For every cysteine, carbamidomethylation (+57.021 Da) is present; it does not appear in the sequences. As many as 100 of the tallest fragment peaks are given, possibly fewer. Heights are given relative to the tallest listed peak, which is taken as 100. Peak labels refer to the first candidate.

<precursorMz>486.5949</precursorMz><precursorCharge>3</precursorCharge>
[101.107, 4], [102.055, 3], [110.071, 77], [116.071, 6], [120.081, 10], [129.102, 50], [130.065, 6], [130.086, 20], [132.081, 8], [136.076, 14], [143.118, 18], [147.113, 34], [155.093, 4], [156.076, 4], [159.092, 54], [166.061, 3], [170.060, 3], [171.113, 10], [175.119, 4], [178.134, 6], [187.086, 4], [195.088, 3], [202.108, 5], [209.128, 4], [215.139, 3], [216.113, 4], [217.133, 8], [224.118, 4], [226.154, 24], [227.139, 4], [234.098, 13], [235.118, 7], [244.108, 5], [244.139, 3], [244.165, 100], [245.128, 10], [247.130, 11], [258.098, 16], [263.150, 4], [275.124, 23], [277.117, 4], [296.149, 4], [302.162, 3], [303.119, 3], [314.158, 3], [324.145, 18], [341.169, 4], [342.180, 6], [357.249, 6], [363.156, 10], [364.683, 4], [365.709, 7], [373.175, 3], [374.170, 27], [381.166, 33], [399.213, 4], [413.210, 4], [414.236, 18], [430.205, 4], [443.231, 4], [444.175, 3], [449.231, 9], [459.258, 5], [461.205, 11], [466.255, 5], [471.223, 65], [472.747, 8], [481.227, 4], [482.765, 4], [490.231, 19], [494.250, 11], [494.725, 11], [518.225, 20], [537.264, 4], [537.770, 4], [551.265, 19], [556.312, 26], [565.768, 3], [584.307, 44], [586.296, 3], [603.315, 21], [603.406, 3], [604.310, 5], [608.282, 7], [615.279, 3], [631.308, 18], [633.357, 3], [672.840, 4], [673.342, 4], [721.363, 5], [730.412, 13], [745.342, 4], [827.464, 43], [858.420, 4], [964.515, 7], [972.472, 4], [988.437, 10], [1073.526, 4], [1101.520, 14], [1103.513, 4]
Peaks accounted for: y1 +K = 147.113 | y2 +P = 244.165 | y3 +I = 357.249 | y5 +FE = 633.357 | y6 +P = 730.412 | y6++ = 365.709 | y7 +P = 827.464 | y7++ = 414.236 | y8 +H = 964.515 | y8++ = 482.765 | y11++ +GWH = 672.840 | b2 +LG = 171.113 | b4 +WH = 494.250 | b5 +H = 631.308 | b6++ +P = 364.683 | b7++ +P = 413.210 | b9 +FE = 1101.520 | b9++ = 551.265 | y1-H2O = 129.102 | y1-NH3 = 130.086 | y2-H2O = 226.154 | y2-NH3 = 227.139 | a2 = 143.118 | a4 = 466.255 | a5 = 603.315 | a9 = 1073.526 | int GW-CO = 216.113 | int PF-CO = 217.133 | int HP = 235.118 | int GW = 244.108 | int PF = 245.128 | int HH-CO = 247.130 | int HH = 275.124 | int FE = 277.117 | int WH-CO = 296.149 | int WH = 324.145 | int PPF = 342.180 | int PFE = 374.170 | int GWH = 381.166 | int WHH = 461.205 | int PPFE = 471.223 | int GWHH = 518.225 | int PPFEI = 584.307 | K immonium = 101.107 | E immonium = 102.055 | H immonium = 110.071 | F immonium = 120.081 | W immonium = 159.092 | y11++ M+1 = 673.342
Best match: LGWHHPPFEIPK (confident)
Theoretical neutral mass: 1456.7616 Da; Explained intensity: 75%; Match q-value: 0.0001; Order not fixed by the main ion series: W3-H4, F8-E9

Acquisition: The sample was obtained from Escherichia coli. The sample was digested using trypsin. Mass spectrometer Q Exactive, fragmentation HCD.